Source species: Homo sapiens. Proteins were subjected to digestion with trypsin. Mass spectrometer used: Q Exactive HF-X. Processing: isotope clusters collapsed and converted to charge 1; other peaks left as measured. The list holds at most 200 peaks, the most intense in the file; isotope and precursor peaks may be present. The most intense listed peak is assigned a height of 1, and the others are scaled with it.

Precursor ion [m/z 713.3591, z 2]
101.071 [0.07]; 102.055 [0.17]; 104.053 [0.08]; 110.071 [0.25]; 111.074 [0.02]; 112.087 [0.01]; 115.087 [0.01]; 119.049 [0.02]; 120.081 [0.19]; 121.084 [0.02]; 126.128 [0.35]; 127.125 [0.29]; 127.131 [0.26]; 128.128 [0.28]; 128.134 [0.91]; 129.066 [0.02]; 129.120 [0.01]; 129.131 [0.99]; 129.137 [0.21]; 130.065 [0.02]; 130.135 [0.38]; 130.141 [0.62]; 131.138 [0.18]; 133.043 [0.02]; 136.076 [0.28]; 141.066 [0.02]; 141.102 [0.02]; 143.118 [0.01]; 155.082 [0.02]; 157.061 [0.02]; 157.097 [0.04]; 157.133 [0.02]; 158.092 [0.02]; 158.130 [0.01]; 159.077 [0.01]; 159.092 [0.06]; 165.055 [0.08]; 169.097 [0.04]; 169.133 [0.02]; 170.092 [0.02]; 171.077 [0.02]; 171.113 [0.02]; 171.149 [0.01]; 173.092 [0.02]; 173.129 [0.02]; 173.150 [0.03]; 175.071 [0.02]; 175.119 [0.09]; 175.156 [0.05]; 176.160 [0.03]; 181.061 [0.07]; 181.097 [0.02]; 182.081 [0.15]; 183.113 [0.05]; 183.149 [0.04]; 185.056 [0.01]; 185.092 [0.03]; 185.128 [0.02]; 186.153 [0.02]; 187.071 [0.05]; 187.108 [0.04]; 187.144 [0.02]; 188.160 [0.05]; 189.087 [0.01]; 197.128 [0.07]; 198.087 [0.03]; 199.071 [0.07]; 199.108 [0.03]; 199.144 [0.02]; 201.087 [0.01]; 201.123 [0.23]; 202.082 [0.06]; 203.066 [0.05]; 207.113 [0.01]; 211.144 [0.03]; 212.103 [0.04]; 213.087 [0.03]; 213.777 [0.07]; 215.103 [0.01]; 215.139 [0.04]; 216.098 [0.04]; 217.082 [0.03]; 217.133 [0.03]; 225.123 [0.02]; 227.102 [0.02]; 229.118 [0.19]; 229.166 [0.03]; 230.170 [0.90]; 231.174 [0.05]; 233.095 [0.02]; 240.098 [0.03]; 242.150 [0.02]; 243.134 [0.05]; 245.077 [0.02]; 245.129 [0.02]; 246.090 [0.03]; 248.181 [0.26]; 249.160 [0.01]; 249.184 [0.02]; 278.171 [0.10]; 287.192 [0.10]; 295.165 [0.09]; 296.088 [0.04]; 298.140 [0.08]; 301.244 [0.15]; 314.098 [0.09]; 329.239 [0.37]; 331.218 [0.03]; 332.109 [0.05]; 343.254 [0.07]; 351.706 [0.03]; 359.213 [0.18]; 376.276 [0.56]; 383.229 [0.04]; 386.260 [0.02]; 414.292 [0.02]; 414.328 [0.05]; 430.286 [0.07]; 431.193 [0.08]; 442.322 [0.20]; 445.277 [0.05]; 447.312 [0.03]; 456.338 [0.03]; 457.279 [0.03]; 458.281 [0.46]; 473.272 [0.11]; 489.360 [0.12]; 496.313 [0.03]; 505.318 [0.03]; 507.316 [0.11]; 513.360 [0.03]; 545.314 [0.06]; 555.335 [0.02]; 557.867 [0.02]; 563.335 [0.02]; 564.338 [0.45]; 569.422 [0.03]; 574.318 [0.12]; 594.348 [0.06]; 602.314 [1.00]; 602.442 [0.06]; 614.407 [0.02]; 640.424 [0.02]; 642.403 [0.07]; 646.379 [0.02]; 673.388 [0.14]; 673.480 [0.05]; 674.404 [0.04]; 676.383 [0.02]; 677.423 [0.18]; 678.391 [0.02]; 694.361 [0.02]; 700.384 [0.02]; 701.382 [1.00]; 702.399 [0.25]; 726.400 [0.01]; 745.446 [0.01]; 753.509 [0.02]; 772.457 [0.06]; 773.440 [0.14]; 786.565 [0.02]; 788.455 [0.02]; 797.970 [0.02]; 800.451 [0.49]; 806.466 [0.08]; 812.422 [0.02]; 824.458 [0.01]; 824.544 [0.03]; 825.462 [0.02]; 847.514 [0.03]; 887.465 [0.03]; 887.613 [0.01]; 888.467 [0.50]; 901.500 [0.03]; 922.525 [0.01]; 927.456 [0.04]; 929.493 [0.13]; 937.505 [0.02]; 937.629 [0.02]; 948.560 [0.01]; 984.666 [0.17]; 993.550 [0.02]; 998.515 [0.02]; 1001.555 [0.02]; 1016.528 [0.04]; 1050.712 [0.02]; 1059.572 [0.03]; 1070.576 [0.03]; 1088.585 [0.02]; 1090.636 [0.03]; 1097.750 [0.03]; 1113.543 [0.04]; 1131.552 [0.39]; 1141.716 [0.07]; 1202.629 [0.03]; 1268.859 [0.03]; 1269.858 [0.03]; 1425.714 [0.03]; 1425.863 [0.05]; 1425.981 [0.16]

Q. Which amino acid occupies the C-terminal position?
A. It is tyrosine (Y).

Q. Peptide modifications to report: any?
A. The answer is yes: a TMT 6/10/11-plex tag on the N-terminus.

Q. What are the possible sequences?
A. (tmt)-GWEVVESDLY - almost certain, 99%

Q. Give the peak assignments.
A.
102.055  Imm-E
126.128  reporter
127.125  reporter
127.131  reporter
128.128  reporter
128.134  reporter
129.131  reporter
129.137  reporter
130.135  reporter
130.141  reporter
131.138  reporter
136.076  Imm-Y
159.092  Imm-W
182.081  y1
230.170  cleaved tag
231.174  cleaved tag+i
287.192  b1
295.165  y2
314.098  internal-ESD-H2O
332.109  internal-ESD
445.277  a2
473.272  b2
574.318  a3
602.314  b3
673.388  a4
701.382  b4
772.457  a5
800.451  b5
901.500  a6
929.493  b6
998.515  b7-H2O
1016.528  b7
1113.543  b8-H2O
1131.552  b8
1425.714  precursor

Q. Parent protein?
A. NAD(P)H dehydrogenase [quinone] 1 (NQO1, P15559), residues 34 to 43.

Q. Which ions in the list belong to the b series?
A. b1, b2, b3, b4, b5, b6, b7 and b8.

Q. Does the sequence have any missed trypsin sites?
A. No missed sites.

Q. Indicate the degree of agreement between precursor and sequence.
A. theoretical_mz=713.3586; error=+0.7 ppm.